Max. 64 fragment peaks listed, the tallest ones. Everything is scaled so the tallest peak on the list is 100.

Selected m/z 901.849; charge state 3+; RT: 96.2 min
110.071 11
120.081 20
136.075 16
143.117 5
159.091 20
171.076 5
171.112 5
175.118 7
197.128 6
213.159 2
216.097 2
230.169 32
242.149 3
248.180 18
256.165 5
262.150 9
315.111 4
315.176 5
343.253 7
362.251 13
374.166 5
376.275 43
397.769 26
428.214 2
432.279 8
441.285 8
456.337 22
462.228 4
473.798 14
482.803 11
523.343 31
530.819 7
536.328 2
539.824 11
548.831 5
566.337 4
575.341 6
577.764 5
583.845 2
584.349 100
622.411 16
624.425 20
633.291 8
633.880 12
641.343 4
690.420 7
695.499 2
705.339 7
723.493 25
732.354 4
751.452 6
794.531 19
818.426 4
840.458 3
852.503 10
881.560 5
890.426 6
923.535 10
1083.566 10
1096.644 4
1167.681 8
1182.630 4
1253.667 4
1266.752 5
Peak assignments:
120.081,immonium F
230.169,whole tag
242.149,int. AVA
256.165,int. IAA
343.253,b1+
374.166,int. ASTN
376.275,y1+
456.337,b2+
523.343,y2+
622.411,y3+
624.425,b4+
695.499,a5+
723.493,b5+
751.452,y4+
794.531,b6+
852.503,y5+
881.560,b7+
923.535,y6+
1083.566,y7+
1096.644,b9+
1167.681,b10+
1182.630,y8+
1253.667,y9+
1266.752,b11+
Peptide: (+229.16)-IIPAVASTNAVIAAVC(+57.02)ATEVFK(+229.16) (99%)
Modifications: a TMT 6/10/11-plex tag on the N-terminus, carbamidomethylation on C16 and a TMT 6/10/11-plex tag on K22 | Formula: C117[13C]8H209N27[15N]2O34S | Calculated monoisotopic mass: 2702.5447 Da | Explained intensity: 44% | Bonds covered: 18 of 21 | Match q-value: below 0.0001 | Protein match: NEDD8-activating enzyme E1 catalytic subunit (Uba3, Q8C878) | Protein positions: 309-330 | Residues whose order the peaks leave open: P3-A4, T8-N9, I12-A13

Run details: Organism: Mus musculus. Sample details: material: CD4+ T cell blasts; extract: streptavidin affinity purification; mixed: p110δ-AviTag vs control pull-down, unstimulated vs TCR-stimulated. The sample was digested using trypsin. Spectra were recorded on Q Exactive Plus using HCD fragmentation.